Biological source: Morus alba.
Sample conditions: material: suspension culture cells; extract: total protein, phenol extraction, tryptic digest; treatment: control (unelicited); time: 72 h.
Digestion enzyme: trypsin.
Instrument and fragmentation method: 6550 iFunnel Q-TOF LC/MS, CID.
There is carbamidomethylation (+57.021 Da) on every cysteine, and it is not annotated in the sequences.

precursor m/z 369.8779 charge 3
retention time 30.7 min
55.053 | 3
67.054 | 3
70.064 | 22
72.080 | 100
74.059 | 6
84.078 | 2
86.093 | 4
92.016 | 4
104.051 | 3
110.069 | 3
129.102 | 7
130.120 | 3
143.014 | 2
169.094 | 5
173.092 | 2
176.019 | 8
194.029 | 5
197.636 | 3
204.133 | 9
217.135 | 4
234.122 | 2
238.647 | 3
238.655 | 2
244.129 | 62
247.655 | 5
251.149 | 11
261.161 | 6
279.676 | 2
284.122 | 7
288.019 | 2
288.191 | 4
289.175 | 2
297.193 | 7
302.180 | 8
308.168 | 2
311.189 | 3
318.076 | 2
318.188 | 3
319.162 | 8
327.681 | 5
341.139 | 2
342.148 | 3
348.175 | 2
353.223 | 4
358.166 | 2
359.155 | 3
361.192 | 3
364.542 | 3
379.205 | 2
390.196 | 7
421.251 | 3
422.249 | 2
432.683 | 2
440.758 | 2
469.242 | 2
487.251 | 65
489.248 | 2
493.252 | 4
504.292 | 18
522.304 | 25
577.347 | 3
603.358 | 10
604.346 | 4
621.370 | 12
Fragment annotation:
70.064 P immonium
72.080 V immonium
74.059 y1++
86.093 L/I immonium
110.069 H immonium
129.102 y1-H2O+
204.133 y2+
244.129 y5++
251.149 b2+
284.122 internal-PAD
302.180 b6-H2O++
308.168 b3+
311.189 b6++
319.162 y3+
390.196 y4+
421.251 b4+
469.242 y5-H2O+
487.251 y5+
489.248 y10-NH3++
504.292 b5-H2O+
522.304 b5+
603.358 b6-H2O+
621.370 b6+
Candidates, best first:
1. IHGLTVPADGK (0.99)
Modifications: none; Elemental formula: C49H82N14O15; Precursor error: +3.1 ppm; From protein: aldehyde dehydrogenase (NAD(+)) (L484_014994, W9RMT5); Protein positions: 184-194; Observed mass: 1106.612 Da; Stretches of unproven order: I1-H2